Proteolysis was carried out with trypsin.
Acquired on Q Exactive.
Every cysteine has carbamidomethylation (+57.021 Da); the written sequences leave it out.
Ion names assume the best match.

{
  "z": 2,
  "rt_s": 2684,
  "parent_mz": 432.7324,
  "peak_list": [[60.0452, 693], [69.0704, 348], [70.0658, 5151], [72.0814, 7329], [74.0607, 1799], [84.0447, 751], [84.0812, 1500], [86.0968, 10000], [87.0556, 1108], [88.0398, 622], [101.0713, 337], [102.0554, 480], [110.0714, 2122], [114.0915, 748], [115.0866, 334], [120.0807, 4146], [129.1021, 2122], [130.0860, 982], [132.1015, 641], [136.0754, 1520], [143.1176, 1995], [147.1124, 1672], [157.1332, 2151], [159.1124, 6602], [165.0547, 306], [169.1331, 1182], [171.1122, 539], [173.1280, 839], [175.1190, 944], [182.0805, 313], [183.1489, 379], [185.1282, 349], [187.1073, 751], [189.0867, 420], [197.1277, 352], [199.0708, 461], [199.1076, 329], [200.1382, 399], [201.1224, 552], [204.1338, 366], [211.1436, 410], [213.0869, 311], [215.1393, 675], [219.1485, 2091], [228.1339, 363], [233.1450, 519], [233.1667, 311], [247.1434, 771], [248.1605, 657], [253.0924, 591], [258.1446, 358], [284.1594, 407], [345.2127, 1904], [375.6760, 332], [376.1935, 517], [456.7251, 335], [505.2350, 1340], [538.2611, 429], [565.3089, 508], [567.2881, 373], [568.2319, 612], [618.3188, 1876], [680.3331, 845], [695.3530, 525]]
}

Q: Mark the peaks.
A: 175.1190 = y1; 376.1935 = y3; 505.2350 = y4; 618.3188 = y5; 247.1434 = b2; 219.1485 = a2; 60.0452 = imm. S; 72.0814 = imm. V; 84.0447 = imm. E-18; 86.0968 = imm. L/I; 87.0556 = imm. N; 102.0554 = imm. E; 120.0807 = imm. F

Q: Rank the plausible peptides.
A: VFIENSR
Conf.: 0.85
Not ruled out: none close